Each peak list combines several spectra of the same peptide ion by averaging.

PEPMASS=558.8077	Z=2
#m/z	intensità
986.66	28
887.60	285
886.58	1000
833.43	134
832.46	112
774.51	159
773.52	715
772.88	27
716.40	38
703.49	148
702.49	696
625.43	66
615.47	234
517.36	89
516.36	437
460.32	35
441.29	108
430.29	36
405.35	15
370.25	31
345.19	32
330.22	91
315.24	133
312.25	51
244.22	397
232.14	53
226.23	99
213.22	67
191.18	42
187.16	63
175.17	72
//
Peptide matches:
#1 MVLASVGGSAPK: 99%
Molecular formula: C48H85N13O15S
Matched intensity: 83%
Residues whose order the peaks leave open: M1-V2, G7-S9, P11-K12
Ions assigned:
  244.22 y2
  315.24 y3
  516.36 y6
  615.47 y7
  702.49 y8
  773.52 y9
  886.58 y10
  226.23 y2-18
  441.29 y5-18
  213.22 b2-18
  517.36 y6 iso1
  703.49 y8 iso1
  774.51 y9 iso1
  887.60 y10 iso1

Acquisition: Species sampled: Zea mays. Tandem mass spectra were obtained by HCD. Expect fragment mass errors of up to 0.5 m/z.